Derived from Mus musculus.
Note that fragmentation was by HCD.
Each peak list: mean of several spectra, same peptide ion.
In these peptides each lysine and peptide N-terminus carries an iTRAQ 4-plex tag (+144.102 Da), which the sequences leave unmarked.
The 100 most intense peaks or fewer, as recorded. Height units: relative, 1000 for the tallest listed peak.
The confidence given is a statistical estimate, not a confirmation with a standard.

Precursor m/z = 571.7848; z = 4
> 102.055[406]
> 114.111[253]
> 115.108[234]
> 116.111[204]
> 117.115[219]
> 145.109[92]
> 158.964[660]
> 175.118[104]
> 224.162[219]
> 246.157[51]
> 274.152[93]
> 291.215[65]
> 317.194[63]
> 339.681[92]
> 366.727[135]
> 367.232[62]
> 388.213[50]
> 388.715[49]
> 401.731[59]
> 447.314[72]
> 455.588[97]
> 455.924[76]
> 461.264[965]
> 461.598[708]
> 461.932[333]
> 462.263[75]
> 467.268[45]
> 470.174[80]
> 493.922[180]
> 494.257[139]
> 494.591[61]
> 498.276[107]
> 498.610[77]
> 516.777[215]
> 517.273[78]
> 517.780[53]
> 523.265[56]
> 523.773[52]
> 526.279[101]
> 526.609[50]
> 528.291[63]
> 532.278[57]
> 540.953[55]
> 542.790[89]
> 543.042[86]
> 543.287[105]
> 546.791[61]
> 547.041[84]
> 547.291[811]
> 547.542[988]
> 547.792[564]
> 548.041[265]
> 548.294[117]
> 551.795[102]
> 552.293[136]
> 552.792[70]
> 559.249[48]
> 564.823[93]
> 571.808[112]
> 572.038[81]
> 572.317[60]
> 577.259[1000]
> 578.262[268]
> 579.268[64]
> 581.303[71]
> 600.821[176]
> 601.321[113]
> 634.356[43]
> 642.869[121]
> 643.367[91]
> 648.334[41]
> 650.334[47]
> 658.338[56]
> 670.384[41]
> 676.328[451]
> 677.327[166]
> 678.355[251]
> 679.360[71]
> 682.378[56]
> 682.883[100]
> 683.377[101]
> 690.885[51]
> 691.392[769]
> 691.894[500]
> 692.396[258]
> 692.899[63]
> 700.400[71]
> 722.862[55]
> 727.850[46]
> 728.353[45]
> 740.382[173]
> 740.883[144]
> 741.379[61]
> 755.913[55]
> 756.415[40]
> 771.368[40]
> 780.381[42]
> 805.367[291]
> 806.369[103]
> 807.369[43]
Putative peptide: ESTDVEPGVGRNS[+79.9663]VGEKR
Match confidence: 0.99
Close rivals: n/a
Calculated monoisotopic mass: 2283.1100 Da | Matched intensity: 60% | Organism: Mus musculus | Order not shown by the fragments: S2-D4, P7-S13, G15-E16
Matched peaks:
- 577.259: b4
- 547.542: prec-H3PO4^4 isotope
- 547.291: prec-H3PO4^4
- 691.392: y12-H3PO4^2
- 547.792: prec-H3PO4^4 2nd isotope
- 691.894: y12-H3PO4^2 isotope
- 676.328: b5
- 102.055: E immonium
- 805.367: b6
- 578.262: b4 isotope
- 548.041: prec-H3PO4^4 3rd isotope
- 692.396: y12-H3PO4^2 2nd isotope
- 114.111: tag reporter
- 115.108: tag reporter
- 117.115: tag reporter
- 224.162: y2^2
- 116.111: tag reporter
- 493.922: y12^3
- 740.382: y12^2
- 677.327: b5 isotope
- 740.883: y12^2 isotope
- 494.257: y12^3 isotope
- 366.727: y5^2
- 642.869: y11-H3PO4^2
- 175.118: y1
- 806.369: b6 isotope
- 274.152: b1
- 564.823: y9-H3PO4^2
- 145.109: tag ion
- 643.367: y11-H3PO4^2 isotope
- 447.314: y2
- 579.268: b4 2nd isotope
- 317.194: y4^2
- 692.899: y12-H3PO4^2 3rd isotope
- 367.232: y5^2 isotope
- 741.379: y12^2 2nd isotope
- 494.591: y12^3 2nd isotope
- 755.913: y13-H3PO4^2
- 246.157: a1
- 559.249: b4-H2O
- 727.850: b13-H3PO4^2
- 467.268: int(PGVGR)
- 728.353: b13-H3PO4^2 isotope
- 807.369: b6 2nd isotope
- 648.334: a5
- 756.415: y13-H3PO4^2 isotope